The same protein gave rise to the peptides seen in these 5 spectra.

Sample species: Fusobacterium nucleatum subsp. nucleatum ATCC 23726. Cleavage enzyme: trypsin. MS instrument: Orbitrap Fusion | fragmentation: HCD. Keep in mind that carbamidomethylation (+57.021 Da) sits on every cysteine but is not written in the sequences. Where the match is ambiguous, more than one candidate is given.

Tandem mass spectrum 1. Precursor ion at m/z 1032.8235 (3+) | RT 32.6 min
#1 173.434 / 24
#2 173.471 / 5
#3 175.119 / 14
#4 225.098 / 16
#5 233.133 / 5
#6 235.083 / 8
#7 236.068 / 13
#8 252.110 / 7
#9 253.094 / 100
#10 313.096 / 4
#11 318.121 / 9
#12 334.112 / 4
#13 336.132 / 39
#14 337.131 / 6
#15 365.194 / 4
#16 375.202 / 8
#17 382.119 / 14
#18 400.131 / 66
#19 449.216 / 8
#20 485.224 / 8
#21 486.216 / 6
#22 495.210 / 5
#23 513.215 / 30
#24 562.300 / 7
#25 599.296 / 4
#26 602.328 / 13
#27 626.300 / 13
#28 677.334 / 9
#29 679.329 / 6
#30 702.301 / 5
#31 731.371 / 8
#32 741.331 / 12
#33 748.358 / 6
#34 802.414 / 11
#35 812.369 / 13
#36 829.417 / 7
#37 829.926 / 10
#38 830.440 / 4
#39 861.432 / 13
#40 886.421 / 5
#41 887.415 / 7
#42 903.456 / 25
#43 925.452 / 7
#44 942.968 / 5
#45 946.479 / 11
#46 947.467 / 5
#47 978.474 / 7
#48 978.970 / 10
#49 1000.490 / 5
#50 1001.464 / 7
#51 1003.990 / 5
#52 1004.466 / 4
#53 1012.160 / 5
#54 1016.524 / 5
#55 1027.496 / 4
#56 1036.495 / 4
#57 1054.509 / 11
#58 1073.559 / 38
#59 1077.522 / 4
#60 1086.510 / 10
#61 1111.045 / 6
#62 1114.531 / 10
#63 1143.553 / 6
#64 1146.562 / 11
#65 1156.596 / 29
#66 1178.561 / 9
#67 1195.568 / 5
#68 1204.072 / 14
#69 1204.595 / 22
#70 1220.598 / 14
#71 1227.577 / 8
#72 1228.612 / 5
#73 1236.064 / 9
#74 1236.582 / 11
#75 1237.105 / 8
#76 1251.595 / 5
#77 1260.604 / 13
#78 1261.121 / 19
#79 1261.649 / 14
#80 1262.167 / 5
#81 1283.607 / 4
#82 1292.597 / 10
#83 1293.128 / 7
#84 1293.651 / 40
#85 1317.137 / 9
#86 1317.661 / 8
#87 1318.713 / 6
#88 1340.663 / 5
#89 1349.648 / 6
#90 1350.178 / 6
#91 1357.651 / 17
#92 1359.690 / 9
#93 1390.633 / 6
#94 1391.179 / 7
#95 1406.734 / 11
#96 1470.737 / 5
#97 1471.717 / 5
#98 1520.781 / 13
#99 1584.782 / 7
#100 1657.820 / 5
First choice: DHM[Oxidation]ILDALTDAYHNIHM[Oxidation]GITAENIAER
Confidence: secure, 99%
Peaks accounted for:
175.12  y1
375.20  y3
602.33  y5
731.37  y6
802.41  y7
903.46  y8
1016.52  y9
1073.56  y10
1220.60  y11
1357.65  y12
679.33  y12^2
1470.74  y13
1584.78  y14
861.43  y15^2
942.97  y16^2
978.47  y17^2
1086.51  y19^2
1178.56  y21^2
1236.06  y22^2
253.09  b2
400.13  b3
513.22  b4
626.30  b5
741.33  b6
812.37  b7
925.45  b8
886.42  y8-NH3
1156.60  y11-CH4SO
1293.65  y12-CH4SO
1406.73  y13-CH4SO
1520.78  y14-CH4SO
946.48  y17-CH4SO^2
1054.51  y19-CH4SO^2
1077.52  y19-H2O^2
1227.58  y22-NH3^2
1283.61  y23-H2O^2
1340.66  y24-NH3^2
235.08  b2-H2O
336.13  b3-CH4SO
382.12  b3-H2O
449.22  b4-CH4SO
495.21  b4-H2O
562.30  b5-CH4SO
225.10  a2
252.11  int(HN)
365.19  int(HNI)
978.97  y17^2 M+1

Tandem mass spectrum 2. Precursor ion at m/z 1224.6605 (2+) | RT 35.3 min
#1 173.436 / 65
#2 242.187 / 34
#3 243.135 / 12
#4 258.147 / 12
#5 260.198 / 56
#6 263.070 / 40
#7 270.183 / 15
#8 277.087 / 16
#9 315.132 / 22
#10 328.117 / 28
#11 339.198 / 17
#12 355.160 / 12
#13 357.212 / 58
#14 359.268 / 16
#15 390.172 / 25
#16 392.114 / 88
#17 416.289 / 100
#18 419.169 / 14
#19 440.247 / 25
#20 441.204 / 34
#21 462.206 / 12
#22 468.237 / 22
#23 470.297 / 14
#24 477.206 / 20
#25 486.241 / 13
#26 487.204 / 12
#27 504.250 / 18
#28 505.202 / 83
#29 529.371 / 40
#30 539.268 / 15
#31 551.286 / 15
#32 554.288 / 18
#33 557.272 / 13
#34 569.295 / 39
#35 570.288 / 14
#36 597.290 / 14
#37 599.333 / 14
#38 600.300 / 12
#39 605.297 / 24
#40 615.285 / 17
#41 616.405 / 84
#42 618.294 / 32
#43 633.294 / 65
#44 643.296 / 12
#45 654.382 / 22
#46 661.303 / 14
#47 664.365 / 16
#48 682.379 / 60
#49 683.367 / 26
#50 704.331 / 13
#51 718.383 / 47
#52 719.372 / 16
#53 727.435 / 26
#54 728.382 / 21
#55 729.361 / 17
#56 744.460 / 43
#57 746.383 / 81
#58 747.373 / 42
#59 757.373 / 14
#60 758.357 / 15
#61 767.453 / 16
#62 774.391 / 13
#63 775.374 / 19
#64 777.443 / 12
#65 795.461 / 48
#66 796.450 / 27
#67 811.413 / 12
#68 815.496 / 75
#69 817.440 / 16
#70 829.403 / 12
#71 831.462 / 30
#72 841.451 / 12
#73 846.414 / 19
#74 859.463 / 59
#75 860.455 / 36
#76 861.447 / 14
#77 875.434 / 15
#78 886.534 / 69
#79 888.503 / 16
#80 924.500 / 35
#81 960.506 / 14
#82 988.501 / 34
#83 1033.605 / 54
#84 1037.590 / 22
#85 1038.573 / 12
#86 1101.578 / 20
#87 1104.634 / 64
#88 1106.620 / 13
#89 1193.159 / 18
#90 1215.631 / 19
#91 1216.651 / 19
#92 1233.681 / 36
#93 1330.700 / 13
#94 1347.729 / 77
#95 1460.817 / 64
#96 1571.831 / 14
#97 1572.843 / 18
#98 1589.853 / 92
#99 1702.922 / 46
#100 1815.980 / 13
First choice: LKDM[Oxidation]ELIELNEAFAAQSLGVIK
Confidence: secure, 99%
Peaks accounted for:
260.20  y2
359.27  y3
416.29  y4
529.37  y5
616.41  y6
744.46  y7
815.50  y8
886.53  y9
1033.61  y10
1104.63  y11
1233.68  y12
1347.73  y13
1460.82  y14
1589.85  y15
1702.92  y16
242.19  b2
357.21  b3
504.25  b4
633.29  b5
746.38  b6
859.46  b7
988.50  b8
1101.58  b9
1215.63  b10
727.44  y7-NH3
1216.65  y12-NH3
1330.70  y13-NH3
1571.83  y15-H2O
1572.84  y15-NH3
339.20  b3-H2O
486.24  b4-H2O
569.30  b5-CH4SO
615.29  b5-H2O
682.38  b6-CH4SO
729.36  b6-NH3
795.46  b7-CH4SO
841.45  b7-H2O
924.50  b8-CH4SO
1037.59  b9-CH4SO
605.30  a5
718.38  a6
831.46  a7
960.51  a8
243.14  int(EL)
258.15  int(SLG)
263.07  int(DM[Oxidation])
270.18  int(LGV)
277.09  int(M[Oxidation]E)
315.13  int(NEA)
390.17  int(M[Oxidation]EL)
392.11  int(DM[Oxidation]E)

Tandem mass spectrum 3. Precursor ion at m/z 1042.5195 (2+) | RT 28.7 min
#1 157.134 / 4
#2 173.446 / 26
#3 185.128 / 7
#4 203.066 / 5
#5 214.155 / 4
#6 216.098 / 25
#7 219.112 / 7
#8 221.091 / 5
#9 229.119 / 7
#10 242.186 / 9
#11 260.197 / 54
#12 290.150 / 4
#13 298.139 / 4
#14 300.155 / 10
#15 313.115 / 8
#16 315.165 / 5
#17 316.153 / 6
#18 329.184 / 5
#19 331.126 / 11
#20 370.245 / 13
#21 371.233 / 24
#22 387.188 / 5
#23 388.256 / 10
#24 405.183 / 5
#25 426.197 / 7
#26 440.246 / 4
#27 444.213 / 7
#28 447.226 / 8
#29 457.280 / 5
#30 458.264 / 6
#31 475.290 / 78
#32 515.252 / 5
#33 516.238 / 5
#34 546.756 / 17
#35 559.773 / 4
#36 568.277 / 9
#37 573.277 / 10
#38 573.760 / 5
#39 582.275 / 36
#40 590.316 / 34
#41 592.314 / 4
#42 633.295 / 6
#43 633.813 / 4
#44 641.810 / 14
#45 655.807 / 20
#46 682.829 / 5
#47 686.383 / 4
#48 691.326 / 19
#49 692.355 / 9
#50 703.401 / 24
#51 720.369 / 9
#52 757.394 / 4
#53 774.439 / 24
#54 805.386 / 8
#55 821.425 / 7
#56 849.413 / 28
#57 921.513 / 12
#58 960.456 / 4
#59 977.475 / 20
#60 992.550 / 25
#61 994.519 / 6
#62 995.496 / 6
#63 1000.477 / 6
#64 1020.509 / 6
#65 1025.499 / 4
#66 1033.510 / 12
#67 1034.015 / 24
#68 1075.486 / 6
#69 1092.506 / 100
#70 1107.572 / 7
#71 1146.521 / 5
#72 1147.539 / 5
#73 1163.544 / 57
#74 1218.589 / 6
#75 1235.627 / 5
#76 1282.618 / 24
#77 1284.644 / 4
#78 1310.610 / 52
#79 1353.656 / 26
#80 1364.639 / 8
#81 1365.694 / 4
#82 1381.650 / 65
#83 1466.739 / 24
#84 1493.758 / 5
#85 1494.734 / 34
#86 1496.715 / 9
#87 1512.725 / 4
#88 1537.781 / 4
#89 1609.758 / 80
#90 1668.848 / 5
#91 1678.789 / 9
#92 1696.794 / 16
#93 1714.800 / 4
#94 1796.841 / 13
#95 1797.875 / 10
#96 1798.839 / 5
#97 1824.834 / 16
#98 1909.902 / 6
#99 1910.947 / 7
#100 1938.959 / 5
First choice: YGITREEQDAFALDSQLK
Confidence: secure, 99%
Peaks accounted for:
260.20  y2
388.26  y3
475.29  y4
590.32  y5
703.40  y6
774.44  y7
921.51  y8
992.55  y9
1107.57  y10
1235.63  y11
682.83  y12^2
221.09  b2
720.37  b6
849.41  b7
977.48  b8
1092.51  b9
546.76  b9^2
1163.54  b10
582.28  b10^2
1310.61  b11
655.81  b11^2
1381.65  b12
691.33  b12^2
1494.73  b13
1609.76  b14
805.39  b14^2
1696.79  b15
1824.83  b16
242.19  y2-H2O
370.25  y3-H2O
371.23  y3-NH3
457.28  y4-H2O
458.26  y4-NH3
686.38  y6-NH3
1218.59  y11-NH3
960.46  b8-NH3
1075.49  b9-NH3
1146.52  b10-NH3
573.28  b10-H2O^2
573.76  b10-NH3^2
1364.64  b12-NH3
1678.79  b15-H2O
821.43  a7
1282.62  a11
1353.66  a12
1466.74  a13
1033.51  precursor-H2O^2
1034.02  precursor-NH3^2
157.13  int(AL-CO)
185.13  int(AL)
203.07  int(DS)
216.10  int(SQ)
219.11  int(AF)
229.12  int(LD)
290.15  int(AFA)
298.14  int(LDS-H2O)
300.16  int(ALD)
313.12  int(DSQ-H2O)
316.15  int(LDS)
329.18  int(SQL)
331.13  int(DSQ)
387.19  int(ALDS)
444.21  int(LDSQ)
447.23  int(FALD)

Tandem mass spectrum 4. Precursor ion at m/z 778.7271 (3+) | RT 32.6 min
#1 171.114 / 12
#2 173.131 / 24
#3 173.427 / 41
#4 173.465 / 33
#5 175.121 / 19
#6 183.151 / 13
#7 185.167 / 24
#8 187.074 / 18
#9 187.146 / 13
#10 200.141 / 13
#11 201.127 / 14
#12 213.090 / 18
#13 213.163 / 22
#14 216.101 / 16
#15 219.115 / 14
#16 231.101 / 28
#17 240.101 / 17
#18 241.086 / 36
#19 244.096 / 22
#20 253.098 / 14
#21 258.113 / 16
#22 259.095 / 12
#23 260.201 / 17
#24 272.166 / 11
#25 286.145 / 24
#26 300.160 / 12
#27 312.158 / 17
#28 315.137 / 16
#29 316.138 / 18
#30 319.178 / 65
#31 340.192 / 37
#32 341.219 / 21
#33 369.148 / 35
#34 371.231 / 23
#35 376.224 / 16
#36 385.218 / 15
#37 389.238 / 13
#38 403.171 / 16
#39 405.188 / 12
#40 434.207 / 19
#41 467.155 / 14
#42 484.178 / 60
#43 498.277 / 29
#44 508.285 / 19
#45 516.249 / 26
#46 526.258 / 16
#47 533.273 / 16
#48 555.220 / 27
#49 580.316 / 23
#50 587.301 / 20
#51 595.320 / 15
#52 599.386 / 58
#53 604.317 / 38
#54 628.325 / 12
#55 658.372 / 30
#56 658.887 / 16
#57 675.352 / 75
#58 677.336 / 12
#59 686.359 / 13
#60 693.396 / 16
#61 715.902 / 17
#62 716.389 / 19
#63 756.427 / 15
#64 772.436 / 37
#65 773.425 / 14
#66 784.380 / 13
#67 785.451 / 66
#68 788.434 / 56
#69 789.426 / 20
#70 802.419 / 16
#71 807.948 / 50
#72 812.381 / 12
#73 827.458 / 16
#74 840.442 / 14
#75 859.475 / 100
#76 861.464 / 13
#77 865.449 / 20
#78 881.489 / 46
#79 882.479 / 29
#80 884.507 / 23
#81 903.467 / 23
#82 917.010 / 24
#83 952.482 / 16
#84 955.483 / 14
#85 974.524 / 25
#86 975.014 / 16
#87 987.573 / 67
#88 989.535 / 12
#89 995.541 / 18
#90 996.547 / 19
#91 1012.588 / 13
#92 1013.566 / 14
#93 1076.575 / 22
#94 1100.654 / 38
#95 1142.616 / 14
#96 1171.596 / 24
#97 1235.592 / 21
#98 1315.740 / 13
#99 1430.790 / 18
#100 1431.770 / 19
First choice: EEQDAFALDSQLKAIAAVDSGR
Confidence: secure, 99%
Peaks accounted for:
175.12  y1
319.18  y3
434.21  y4
533.27  y5
604.32  y6
675.35  y7
788.43  y8
859.48  y9
987.57  y10
1100.65  y11
1315.74  y13
658.37  y13^2
1430.79  y14
715.90  y14^2
772.44  y15^2
807.95  y16^2
881.49  y17^2
917.01  y18^2
974.52  y19^2
259.10  b2
516.25  y5-NH3
241.09  b2-H2O
369.15  b3-H2O
484.18  b4-H2O
555.22  b5-H2O
231.10  a2
286.15  int(AVD)
300.16  int(ALD)

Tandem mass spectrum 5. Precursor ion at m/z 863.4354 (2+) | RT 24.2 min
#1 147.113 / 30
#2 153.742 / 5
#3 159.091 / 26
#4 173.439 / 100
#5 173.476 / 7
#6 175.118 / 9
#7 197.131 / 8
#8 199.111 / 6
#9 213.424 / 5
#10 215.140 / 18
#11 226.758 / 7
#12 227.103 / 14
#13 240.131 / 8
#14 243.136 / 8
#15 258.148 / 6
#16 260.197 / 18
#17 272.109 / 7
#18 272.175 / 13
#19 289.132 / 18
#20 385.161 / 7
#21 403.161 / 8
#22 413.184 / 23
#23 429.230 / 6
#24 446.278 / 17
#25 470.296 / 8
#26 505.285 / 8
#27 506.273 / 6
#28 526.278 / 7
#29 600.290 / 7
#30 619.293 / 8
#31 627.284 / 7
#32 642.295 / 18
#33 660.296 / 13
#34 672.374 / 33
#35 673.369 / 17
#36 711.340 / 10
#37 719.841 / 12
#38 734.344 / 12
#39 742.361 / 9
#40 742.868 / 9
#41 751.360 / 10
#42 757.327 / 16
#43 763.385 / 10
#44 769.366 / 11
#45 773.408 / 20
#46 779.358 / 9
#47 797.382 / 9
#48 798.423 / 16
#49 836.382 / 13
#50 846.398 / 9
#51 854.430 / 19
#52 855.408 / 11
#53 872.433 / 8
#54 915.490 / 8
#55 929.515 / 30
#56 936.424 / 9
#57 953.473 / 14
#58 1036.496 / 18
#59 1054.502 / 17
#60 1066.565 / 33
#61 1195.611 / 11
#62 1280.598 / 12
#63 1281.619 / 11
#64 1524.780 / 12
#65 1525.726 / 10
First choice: ELCKEHGVTPEWIK
Confidence: secure, 99%
Peaks accounted for:
147.11  y1
260.20  y2
446.28  y3
672.37  y5
773.41  y6
929.52  y8
1066.57  y9
1195.61  y10
742.36  y12^2
243.14  b2
403.16  b3
660.30  b5
1054.50  b9
1280.60  b11
385.16  b3-H2O
642.30  b5-H2O
779.36  b6-H2O
836.38  b7-H2O
936.42  b8-NH3
1036.50  b9-H2O
215.14  a2
854.43  precursor-H2O^2
227.10  int(PE)
289.13  int(CK)
413.18  int(PEW)
159.09  Imm-W
742.87  y12^2 M+1

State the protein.
Acetyl-CoA C-acetyltransferase (atoB, D5RE94).

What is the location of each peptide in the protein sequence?
DHMILDALTDAYHNIHMGITAENIAER (142-168), YGITREEQDAFALDSQLK (169-186), EEQDAFALDSQLKAIAAVDSGR (174-195), LKDMELIELNEAFAAQSLGVIK (308-329), ELCKEHGVTPEWIK (330-343).

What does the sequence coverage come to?
Residues covered: 90; residues in the protein: 402; coverage: 22%.